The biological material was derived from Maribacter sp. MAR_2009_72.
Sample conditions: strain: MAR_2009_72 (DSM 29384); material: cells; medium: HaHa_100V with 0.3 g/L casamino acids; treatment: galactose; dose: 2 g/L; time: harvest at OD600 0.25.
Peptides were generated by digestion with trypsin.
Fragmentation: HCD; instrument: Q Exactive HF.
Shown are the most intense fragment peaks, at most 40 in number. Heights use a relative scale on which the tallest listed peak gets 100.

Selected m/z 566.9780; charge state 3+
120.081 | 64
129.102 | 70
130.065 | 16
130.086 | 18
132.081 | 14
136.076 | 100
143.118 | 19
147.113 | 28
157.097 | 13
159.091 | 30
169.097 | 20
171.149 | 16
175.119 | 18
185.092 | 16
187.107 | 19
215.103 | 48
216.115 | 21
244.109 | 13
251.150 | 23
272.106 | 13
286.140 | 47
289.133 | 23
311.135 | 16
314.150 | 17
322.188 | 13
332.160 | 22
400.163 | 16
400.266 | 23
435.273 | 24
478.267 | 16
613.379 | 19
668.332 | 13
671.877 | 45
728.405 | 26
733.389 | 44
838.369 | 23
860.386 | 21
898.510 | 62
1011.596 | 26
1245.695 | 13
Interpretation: VDAAPSFLGIDNVPRK - secure
Mods: none | Monoisotopic mass: 1697.9101 Da | Intensity explained: 55% | Neutral mass: 1697.912 Da | Stretches of unproven order: V1-D2, S6-F7, G9-I10, N12-V13, P14-R15
Ion assignments: y1+ = 147.113 | y3+ = 400.266 | y5+ = 613.379 | y6+ = 728.405 | y8+ = 898.510 | y9+ = 1011.596 | y11+ = 1245.695 | y12++ = 671.877 | b2+ = 215.103 | b3+ = 286.140 | y1-H2O+ = 129.102 | y1-NH3+ = 130.086 | a2+ = 187.107 | internal PS-CO = 157.097 | internal AP = 169.097 | internal PS = 185.092 | internal PSF-H2O = 314.150 | internal PSF = 332.160 | F immonium = 120.081